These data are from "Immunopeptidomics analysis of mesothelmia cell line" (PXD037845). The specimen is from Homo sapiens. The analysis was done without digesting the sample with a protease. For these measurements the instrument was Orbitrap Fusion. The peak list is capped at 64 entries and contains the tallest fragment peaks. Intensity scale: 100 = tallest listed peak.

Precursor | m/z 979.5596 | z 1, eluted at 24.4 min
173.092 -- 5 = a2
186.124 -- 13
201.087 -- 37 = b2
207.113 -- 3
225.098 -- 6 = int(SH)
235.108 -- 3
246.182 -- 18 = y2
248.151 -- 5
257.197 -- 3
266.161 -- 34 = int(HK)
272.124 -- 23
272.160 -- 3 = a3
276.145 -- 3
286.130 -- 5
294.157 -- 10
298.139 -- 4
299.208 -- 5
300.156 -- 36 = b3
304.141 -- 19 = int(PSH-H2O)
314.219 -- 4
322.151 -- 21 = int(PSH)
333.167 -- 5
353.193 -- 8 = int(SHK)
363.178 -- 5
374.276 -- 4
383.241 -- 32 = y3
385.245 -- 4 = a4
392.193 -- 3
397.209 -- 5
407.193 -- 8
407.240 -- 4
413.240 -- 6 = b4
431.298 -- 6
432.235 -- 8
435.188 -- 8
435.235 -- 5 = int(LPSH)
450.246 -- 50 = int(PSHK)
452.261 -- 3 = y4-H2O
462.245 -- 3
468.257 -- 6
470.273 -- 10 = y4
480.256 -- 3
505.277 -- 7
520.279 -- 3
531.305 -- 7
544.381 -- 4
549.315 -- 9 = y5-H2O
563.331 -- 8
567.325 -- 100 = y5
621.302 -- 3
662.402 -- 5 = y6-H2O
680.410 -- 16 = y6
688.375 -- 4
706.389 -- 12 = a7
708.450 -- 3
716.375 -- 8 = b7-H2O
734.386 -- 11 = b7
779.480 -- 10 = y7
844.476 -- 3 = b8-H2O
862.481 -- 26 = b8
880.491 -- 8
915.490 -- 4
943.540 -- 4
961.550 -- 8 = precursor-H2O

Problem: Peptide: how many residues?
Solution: Number of residues: 9.

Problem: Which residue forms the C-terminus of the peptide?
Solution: V (valine).

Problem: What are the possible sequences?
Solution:
#1 AEVLPSHKV, 99%
Likely also present: AEAYLGKKV (1+, m/z 978.56): b3 272.124, y3 374.276, y4 431.298, b4 435.188, y5 544.381